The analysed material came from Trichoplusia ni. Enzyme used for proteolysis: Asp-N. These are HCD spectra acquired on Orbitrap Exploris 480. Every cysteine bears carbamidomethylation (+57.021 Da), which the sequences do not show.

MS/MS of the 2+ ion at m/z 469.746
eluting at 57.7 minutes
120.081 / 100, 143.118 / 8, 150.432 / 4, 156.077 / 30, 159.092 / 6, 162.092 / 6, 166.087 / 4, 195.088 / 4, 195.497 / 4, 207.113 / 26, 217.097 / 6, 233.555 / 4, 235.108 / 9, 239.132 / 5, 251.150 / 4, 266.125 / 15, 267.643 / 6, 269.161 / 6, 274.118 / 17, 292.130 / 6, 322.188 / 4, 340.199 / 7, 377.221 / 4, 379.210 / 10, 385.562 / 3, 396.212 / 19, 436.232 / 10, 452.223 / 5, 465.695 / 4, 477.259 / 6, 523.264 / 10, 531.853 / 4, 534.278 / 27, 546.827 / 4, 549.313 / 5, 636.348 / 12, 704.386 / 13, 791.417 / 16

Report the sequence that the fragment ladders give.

The uncharged mass of the precursor at m/z 469.746 (2+) is 937.477 Da.

Starting from water plus a proton (19.018), the y series reads from the C-terminus:
y1 156.077: +137.059 = H
y2 269.161: +113.084 = L/I
y3 340.199: +71.038 = A
y4 477.259: +137.060 = H
y5 534.278: +57.019 = G
y7 704.386: +170.108 = a gap that may be A + V, or G + L/I (this step gives no order)
y8 791.417: +87.031 = S
Step from the final y ion to the whole peptide (MH+): 147.07 = F

We read the b series from the N-terminus, starting from a proton (1.007):
b2 235.108: +234.101 = a gap that may be A + Y, or F + S, or H + P (this step gives no order)
b3 292.130: +57.022 = G

The complement of y 534.278 lies 113.08 from b 292.130: L/I

The peptide assignment is FSGIGHALH, for which the calculated mass is 937.477 Da. Caveat: nothing in these steps tells L from I.

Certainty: 0.99
Peak labels:
| m/z | ion |
|---|---|
| 120.081 | immonium F |
| 156.077 | y1 |
| 195.088 | GH internal |
| 207.113 | a2 |
| 217.097 | b2-H2O |
| 235.108 | b2 |
| 239.132 | y4++ |
| 251.150 | y2-H2O |
| 266.125 | GHA internal |
| 267.643 | y5++ |
| 269.161 | y2 |
| 274.118 | b3-H2O |
| 292.130 | b3 |
| 322.188 | y3-H2O |
| 340.199 | y3 |
| 379.210 | IGHA internal |
| 396.212 | y8++ |
| 477.259 | y4 |
| 534.278 | y5 |
| 704.386 | y7 |
| 791.417 | y8 |